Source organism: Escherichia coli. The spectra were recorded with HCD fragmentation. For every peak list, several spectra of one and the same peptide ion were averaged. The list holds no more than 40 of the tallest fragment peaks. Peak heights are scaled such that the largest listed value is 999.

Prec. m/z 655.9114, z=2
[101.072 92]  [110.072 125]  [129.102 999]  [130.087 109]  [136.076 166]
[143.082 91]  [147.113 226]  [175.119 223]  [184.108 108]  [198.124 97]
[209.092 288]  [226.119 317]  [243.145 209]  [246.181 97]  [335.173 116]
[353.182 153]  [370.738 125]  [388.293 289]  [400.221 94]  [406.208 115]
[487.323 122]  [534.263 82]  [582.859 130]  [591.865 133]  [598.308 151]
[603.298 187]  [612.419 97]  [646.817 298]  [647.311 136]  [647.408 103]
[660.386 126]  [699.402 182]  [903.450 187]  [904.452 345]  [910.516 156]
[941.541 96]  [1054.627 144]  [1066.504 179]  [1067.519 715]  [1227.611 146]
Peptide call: KKLNKPDLQVK
Estimated confidence: confident
Mods: none | Share of listed intensity explained: 31% | Bond coverage: 7 of 10 | Protein's organism: Escherichia coli | Residues whose order the peaks leave open: N4-K5, P6-D7, L8-Q9
Fragment ions: Imm-Q = 101.072 | y1-H2O = 129.102 | y1-NH3 = 130.087 | y1 = 147.113 | y2 = 246.181 | y4 = 487.323 | b10²⁺ = 582.859 | y10²⁺ = 591.865 | b5 = 612.419 | y6 = 699.402 | y8 = 941.541 | y9 = 1054.627